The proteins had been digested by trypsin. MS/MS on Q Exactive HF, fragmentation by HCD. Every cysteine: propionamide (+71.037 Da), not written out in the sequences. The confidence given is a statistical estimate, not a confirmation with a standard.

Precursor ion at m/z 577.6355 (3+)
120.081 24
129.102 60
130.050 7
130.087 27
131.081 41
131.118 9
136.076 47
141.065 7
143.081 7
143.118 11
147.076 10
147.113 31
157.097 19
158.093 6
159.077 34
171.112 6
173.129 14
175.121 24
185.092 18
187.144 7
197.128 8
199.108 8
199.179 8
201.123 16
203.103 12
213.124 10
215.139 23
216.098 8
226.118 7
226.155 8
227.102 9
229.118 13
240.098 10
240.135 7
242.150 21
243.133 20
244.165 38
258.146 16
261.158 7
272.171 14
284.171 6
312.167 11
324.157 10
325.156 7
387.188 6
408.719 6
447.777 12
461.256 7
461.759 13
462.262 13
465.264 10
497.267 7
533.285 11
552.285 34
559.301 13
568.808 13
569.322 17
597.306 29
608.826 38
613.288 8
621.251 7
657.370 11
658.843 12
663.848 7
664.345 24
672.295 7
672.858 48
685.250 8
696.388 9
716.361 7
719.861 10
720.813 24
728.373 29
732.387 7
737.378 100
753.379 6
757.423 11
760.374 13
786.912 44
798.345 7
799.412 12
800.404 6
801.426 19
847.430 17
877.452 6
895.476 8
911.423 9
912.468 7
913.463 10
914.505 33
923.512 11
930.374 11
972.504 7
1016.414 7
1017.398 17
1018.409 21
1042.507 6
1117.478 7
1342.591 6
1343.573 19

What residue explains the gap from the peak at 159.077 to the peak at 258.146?
Observed 99.069, residue mass 99.068, matched to valine (V).

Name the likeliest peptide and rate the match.
SAVEQLCLAESTRPR [firm, 99%]

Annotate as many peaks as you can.
175.121 y1, 272.171 y2, 408.719 y7²⁺, 465.264 y8²⁺, 552.285 y9²⁺, 608.826 y10²⁺, 672.858 y11²⁺, 737.378 y12²⁺, 786.912 y13²⁺, 159.077 b2, 258.146 b3, 387.188 b4, 158.093 y1-NH3, 728.373 y6-NH3, 799.412 y7-NH3, 663.848 y11-H2O²⁺, 664.345 y11-NH3²⁺, 141.065 b2-H2O, 240.135 b3-H2O, 131.081 a2

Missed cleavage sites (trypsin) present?
None present.

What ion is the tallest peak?
m/z 737.378 represents y12²⁺, namely the last 12 residues (EQLCLAESTRPR), charge 2+.

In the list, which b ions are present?
b2, b3 and b4.

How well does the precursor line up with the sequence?
The error is +3.8 ppm, given a calculated m/z of 577.6333.